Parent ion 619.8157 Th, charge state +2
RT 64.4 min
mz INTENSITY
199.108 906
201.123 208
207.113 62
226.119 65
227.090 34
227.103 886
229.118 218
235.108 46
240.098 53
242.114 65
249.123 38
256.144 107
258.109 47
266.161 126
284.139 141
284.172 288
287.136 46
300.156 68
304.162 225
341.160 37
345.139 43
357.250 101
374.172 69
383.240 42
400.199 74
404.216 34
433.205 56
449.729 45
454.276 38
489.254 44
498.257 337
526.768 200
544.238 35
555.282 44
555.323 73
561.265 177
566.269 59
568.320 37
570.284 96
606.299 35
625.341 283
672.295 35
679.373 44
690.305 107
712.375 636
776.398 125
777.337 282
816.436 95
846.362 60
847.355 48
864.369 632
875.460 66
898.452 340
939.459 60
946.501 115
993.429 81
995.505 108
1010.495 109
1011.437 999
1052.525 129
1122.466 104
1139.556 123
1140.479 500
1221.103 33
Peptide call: VSGPWSGNAVHK
Assignment confidence: confident
Modified residues: none; Precursor error: -2.8 ppm; Matched intensity: 29%; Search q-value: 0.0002; Protein's organism: Chlorobaculum tepidum; Cleavage: one end was not made by the enzyme
Ions assigned: 712.375 y7, 898.452 y8, 498.257 y9++, 284.172 y2, 625.341 y6, 526.768 y10++, 1052.525 y10, 266.161 y2-H2O, 1139.556 y11, 995.505 y9, 570.284 y11++, 226.119 b3-H2O, 242.114 int SGP, 449.729 y8++, 489.254 y9-H2O++, 383.240 y3, 454.276 y4, 341.160 int GPW, 568.320 y5

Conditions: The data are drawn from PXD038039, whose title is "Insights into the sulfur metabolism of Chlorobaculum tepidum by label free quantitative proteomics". The analysed material came from Chlorobaculum tepidum TLS. The protease here was trypsin. The spectra were recorded with HCD fragmentation.